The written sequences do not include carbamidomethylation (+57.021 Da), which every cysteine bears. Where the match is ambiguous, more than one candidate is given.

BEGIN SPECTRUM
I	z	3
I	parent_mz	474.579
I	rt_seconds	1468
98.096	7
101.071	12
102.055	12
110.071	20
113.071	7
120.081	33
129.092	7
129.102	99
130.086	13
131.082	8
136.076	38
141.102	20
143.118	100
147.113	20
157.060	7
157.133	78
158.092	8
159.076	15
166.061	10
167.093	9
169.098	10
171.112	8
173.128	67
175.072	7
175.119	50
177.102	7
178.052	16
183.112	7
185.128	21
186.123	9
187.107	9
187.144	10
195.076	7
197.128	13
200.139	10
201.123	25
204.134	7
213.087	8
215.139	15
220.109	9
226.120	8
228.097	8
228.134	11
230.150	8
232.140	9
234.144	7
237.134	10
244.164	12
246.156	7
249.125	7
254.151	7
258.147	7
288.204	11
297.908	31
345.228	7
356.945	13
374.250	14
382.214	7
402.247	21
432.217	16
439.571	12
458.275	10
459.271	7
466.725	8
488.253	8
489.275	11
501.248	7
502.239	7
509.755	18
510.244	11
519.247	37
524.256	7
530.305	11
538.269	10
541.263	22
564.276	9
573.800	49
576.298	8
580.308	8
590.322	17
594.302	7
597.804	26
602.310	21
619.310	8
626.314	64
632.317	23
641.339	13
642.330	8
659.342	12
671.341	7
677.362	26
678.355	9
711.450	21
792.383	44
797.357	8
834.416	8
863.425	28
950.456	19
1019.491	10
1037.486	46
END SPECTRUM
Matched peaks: {"157.133": "a2", "175.119": "y1", "1037.486": "y10", "792.383": "y7", "519.247": "y10++", "863.425": "y8", "677.362": "y6", "185.128": "b2", "950.456": "y9", "590.322": "y5", "432.217": "y8++", "374.250": "y3", "659.342": "y6-H2O", "244.164": "a3", "489.275": "y4", "510.244": "y10-H2O++", "1019.491": "y10-H2O", "158.092": "y1-NH3", "466.725": "y9-H2O++", "619.310": "y12++", "254.151": "b3-H2O"}
Candidate: ALSLSSADSTDAKR
Reliability: 99%
PTMs: none
Formula: C57H100N18O24
Explained intensity: 28%
Backbone bonds with an ion: 10 of 13
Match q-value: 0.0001
Observed mass: 1420.715 Da
Stretches of unproven order: A1-L2, S3-L4, A12-K13

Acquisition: This sample is of Mus musculus origin. Conditions of this sample: material: keratinocytes; genotype: Cre-inducible TurboID-MAP3K1 transgenic. Cleaved with trypsin. Mass spectrometer: Orbitrap Eclipse. Fragmentation method: HCD.